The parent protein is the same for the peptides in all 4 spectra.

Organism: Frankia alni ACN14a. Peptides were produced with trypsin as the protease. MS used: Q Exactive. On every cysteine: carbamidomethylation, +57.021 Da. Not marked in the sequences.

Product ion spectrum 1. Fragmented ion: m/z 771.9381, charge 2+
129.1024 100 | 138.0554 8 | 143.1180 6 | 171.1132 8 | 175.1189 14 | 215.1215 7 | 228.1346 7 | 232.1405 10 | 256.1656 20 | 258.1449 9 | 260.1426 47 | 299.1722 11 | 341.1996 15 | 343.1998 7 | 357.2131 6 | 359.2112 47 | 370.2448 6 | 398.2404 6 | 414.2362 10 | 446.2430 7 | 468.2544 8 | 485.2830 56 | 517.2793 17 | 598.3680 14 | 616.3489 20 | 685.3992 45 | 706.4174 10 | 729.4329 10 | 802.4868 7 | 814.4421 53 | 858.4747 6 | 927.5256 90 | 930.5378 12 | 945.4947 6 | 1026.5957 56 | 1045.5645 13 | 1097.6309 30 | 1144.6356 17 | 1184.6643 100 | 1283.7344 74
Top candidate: MKVSAVLESLPGVGR (0.99)
Ion assignments:
129.1024 100 [n/a] | 138.0554 8 [n/a] | 143.1180 6 [n/a] | 171.1132 8 [n/a] | 175.1189 14 [y1] | 215.1215 7 [n/a] | 228.1346 7 [n/a] | 232.1405 10 [y2] | 256.1656 20 [n/a] | 258.1449 9 [int VSA] | 260.1426 47 [b2] | 299.1722 11 [n/a] | 341.1996 15 [b3-H2O] | 343.1998 7 [y7^2] | 357.2131 6 [int VSAV] | 359.2112 47 [b3] | 370.2448 6 [n/a] | 398.2404 6 [n/a] | 414.2362 10 [n/a] | 446.2430 7 [b4] | 468.2544 8 [y5-NH3] | 485.2830 56 [y5] | 517.2793 17 [b5] | 598.3680 14 [y6] | 616.3489 20 [b6] | 685.3992 45 [y7] | 706.4174 10 [y14^2] | 729.4329 10 [b7] | 802.4868 7 [n/a] | 814.4421 53 [y8] | 858.4747 6 [b8] | 927.5256 90 [y9] | 930.5378 12 [n/a] | 945.4947 6 [n/a] | 1026.5957 56 [y10] | 1045.5645 13 [n/a] | 1097.6309 30 [y11] | 1144.6356 17 [n/a] | 1184.6643 100 [y12] | 1283.7344 74 [y13]
Probably mixed in: VAAGVVDGAGTVLASVR (2+), giving b2 171.1132, b4 299.1722, b5 398.2404, y10 930.5378, y11 1045.5645, y12 1144.6356

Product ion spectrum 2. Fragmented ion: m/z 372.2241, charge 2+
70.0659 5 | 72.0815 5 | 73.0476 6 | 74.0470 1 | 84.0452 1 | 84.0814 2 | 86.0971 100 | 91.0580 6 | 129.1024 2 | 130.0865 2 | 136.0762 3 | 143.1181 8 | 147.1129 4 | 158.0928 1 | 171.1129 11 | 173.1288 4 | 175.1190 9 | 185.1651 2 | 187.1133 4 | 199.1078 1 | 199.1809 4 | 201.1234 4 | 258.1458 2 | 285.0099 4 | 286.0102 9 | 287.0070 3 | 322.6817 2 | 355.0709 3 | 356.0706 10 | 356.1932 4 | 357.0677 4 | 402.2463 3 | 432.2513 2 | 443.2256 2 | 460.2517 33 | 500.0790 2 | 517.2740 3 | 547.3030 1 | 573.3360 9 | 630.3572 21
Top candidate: LGISPTR (0.98)
Ion assignments:
70.0659 5 [Imm-P] | 72.0815 5 [n/a] | 73.0476 6 [n/a] | 74.0470 1 [n/a] | 84.0452 1 [n/a] | 84.0814 2 [n/a] | 86.0971 100 [Imm-L/I] | 91.0580 6 [n/a] | 129.1024 2 [n/a] | 130.0865 2 [n/a] | 136.0762 3 [n/a] | 143.1181 8 [a2] | 147.1129 4 [n/a] | 158.0928 1 [y1-NH3] | 171.1129 11 [b2] | 173.1288 4 [int IS-CO] | 175.1190 9 [y1] | 185.1651 2 [n/a] | 187.1133 4 [n/a] | 199.1078 1 [int PT] | 199.1809 4 [n/a] | 201.1234 4 [int IS] | 258.1458 2 [int GIS] | 285.0099 4 [n/a] | 286.0102 9 [n/a] | 287.0070 3 [n/a] | 322.6817 2 [n/a] | 355.0709 3 [n/a] | 356.0706 10 [n/a] | 356.1932 4 [y3-NH3] | 357.0677 4 [n/a] | 402.2463 3 [n/a] | 432.2513 2 [n/a] | 443.2256 2 [y4-NH3] | 460.2517 33 [y4] | 500.0790 2 [n/a] | 517.2740 3 [n/a] | 547.3030 1 [n/a] | 573.3360 9 [y5] | 630.3572 21 [y6]

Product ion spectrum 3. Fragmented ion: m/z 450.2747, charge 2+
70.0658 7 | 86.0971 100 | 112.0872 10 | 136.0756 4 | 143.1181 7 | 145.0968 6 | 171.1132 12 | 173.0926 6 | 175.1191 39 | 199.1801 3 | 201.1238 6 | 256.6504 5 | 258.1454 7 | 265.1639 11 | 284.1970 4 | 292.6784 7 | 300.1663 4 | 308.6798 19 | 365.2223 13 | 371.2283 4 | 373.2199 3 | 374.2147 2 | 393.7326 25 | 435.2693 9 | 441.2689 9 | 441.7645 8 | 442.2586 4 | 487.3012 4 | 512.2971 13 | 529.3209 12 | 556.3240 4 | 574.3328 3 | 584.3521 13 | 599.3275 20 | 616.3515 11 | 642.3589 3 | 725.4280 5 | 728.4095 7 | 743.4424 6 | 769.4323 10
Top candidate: LGISPTRR (0.99)
Ion assignments:
70.0658 7 [Imm-P] | 86.0971 100 [Imm-L/I] | 112.0872 10 [Imm-R-NH3] | 136.0756 4 [n/a] | 143.1181 7 [a2] | 145.0968 6 [n/a] | 171.1132 12 [b2] | 173.0926 6 [n/a] | 175.1191 39 [y1] | 199.1801 3 [n/a] | 201.1238 6 [int IS] | 256.6504 5 [y4-NH3^2] | 258.1454 7 [int GIS] | 265.1639 11 [y4^2] | 284.1970 4 [b3] | 292.6784 7 [n/a] | 300.1663 4 [y5-NH3^2] | 308.6798 19 [y5^2] | 365.2223 13 [y6^2] | 371.2283 4 [b4] | 373.2199 3 [n/a] | 374.2147 2 [n/a] | 393.7326 25 [y7^2] | 435.2693 9 [n/a] | 441.2689 9 [precursor-H2O^2] | 441.7645 8 [precursor-NH3^2] | 442.2586 4 [n/a] | 487.3012 4 [n/a] | 512.2971 13 [y4-NH3] | 529.3209 12 [y4] | 556.3240 4 [n/a] | 574.3328 3 [n/a] | 584.3521 13 [n/a] | 599.3275 20 [y5-NH3] | 616.3515 11 [y5] | 642.3589 3 [n/a] | 725.4280 5 [b7] | 728.4095 7 [n/a] | 743.4424 6 [n/a] | 769.4323 10 [y7-NH3]

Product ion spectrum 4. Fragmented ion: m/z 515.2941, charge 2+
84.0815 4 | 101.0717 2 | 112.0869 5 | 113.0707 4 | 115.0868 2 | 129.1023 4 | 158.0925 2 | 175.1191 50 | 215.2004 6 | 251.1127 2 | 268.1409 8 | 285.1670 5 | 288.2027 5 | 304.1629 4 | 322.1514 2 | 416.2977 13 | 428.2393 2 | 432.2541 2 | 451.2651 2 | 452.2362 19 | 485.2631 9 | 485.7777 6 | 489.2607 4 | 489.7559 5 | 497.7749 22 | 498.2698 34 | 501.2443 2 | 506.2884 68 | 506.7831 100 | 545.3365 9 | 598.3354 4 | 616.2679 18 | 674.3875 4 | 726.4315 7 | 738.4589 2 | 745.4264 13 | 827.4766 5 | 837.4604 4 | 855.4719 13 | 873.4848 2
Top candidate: QRAELKER (0.99)
Ion assignments:
84.0815 4 [Imm-K-NH3] | 101.0717 2 [a1] | 112.0869 5 [Imm-R-NH3] | 113.0707 4 [n/a] | 115.0868 2 [n/a] | 129.1023 4 [n/a] | 158.0925 2 [y1-NH3] | 175.1191 50 [y1] | 215.2004 6 [n/a] | 251.1127 2 [n/a] | 268.1409 8 [b2-NH3] | 285.1670 5 [b2] | 288.2027 5 [n/a] | 304.1629 4 [y2] | 322.1514 2 [n/a] | 416.2977 13 [n/a] | 428.2393 2 [b7^2] | 432.2541 2 [y3] | 451.2651 2 [y7^2] | 452.2362 19 [n/a] | 485.2631 9 [n/a] | 485.7777 6 [n/a] | 489.2607 4 [n/a] | 489.7559 5 [n/a] | 497.7749 22 [n/a] | 498.2698 34 [n/a] | 501.2443 2 [n/a] | 506.2884 68 [precursor-H2O^2] | 506.7831 100 [precursor-NH3^2] | 545.3365 9 [y4] | 598.3354 4 [b5] | 616.2679 18 [n/a] | 674.3875 4 [y5] | 726.4315 7 [b6] | 738.4589 2 [n/a] | 745.4264 13 [y6] | 827.4766 5 [a7] | 837.4604 4 [b7-H2O] | 855.4719 13 [b7] | 873.4848 2 [n/a]

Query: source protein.
Integration host factor-like protein (Partial) putative coiled-coil domain (FRAAL5232, Q0RF83).

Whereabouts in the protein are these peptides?
QRAELKER (24-31), MKVSAVLESLPGVGR (62-76), LGISPTR (86-92), LGISPTRR (86-93).

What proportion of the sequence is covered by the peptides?
31 of 112 residues covered (28%).